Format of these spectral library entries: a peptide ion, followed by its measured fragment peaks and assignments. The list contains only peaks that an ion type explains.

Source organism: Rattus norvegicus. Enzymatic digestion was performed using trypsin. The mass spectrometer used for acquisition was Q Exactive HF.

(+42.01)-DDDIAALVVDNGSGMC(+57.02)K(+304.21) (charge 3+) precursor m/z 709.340
799.414 = 2947 [y4]
643.259 = 3633 [b6]
611.352 = 10000 [y2]
572.220 = 5117 [b5]
501.183 = 5020 [b4]
451.320 = 4868 [y1]
388.098 = 6348 [b3]
273.073 = 1945 [b2]
256.166 = 2476 [internal IAA]
231.061 = 3423 [internal DD]
185.129 = 2336 [internal IA]
158.045 = 2264 [b1]
Conf.: 99%

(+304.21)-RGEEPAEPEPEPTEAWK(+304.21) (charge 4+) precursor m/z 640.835
1723.846 = 401 [b13]
1705.834 = 653 [b13-H2O]
1525.745 = 8018 [b11]
1507.735 = 579 [b11-H2O]
1497.751 = 1582 [a11]
1396.703 = 848 [b10]
1299.651 = 10000 [b9]
1271.656 = 1970 [a9]
1170.608 = 1214 [b8]
1073.555 = 6709 [b7]
1045.560 = 1313 [a7]
1035.580 = 920 [y6]
944.512 = 880 [b6]
938.527 = 399 [y5]
837.479 = 846 [y4]
776.422 = 933 [b4]
708.437 = 1766 [y3]
637.399 = 3875 [y2]
620.373 = 994 [y2-NH3]
453.198 = 391 [internal EPEP]
451.320 = 4570 [y1]
399.188 = 450 [internal PTEA]
328.150 = 620 [internal EPT]
310.140 = 848 [internal EPT-H2O]
305.215 = 464 [intact tag]
227.103 = 1945 [internal EP]
199.108 = 1364 [internal PT]
181.097 = 963 [internal PT-H2O]
171.113 = 617 [internal PT-CO]
159.092 = 1979 [W immonium]
Conf.: 99%

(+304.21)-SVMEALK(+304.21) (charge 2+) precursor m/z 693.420
994.594 = 2040 [y6]
935.519 = 6496 [b6]
895.525 = 4314 [y5]
822.435 = 10000 [b5]
764.484 = 3352 [y4]
751.398 = 8869 [b4]
723.402 = 1038 [a4]
635.441 = 4839 [y3]
622.356 = 3894 [b3]
564.404 = 4336 [y2]
491.315 = 4204 [b2]
463.321 = 1310 [a2]
451.320 = 9620 [y1]
392.247 = 5350 [b1]
305.215 = 4712 [intact tag]
Conf.: 99%

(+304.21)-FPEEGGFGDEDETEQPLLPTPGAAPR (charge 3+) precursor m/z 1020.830
1714.741 = 261 [b13]
1696.731 = 260 [b13-H2O]
1613.694 = 525 [b12]
1484.653 = 634 [b11]
1466.641 = 268 [b11-H2O]
1447.791 = 281 [y14]
1369.624 = 716 [b10]
1346.743 = 433 [y13]
1240.581 = 974 [b9]
1217.701 = 862 [y12]
1200.676 = 428 [y12-NH3]
1199.690 = 487 [y12-H2O]
1125.554 = 646 [b8]
1089.642 = 7446 [y11]
1068.533 = 1890 [b7]
1040.538 = 482 [a7]
992.589 = 682 [y10]
921.464 = 1864 [b6]
879.505 = 1708 [y9]
864.442 = 909 [b5]
807.421 = 1522 [b4]
766.421 = 10000 [y8]
748.410 = 256 [y8-H2O]
678.379 = 985 [b3]
669.368 = 318 [y7]
568.320 = 2224 [y6]
551.294 = 257 [y6-NH3]
452.283 = 3440 [b1]
424.288 = 506 [a1]
343.209 = 286 [y3]
324.228 = 375 [internal PLL]
272.172 = 569 [y2]
245.077 = 449 [internal DE]
231.097 = 420 [internal ET]
211.144 = 1234 [internal PL]
183.149 = 899 [internal PL-CO]
120.081 = 815 [F immonium]
Conf.: 99%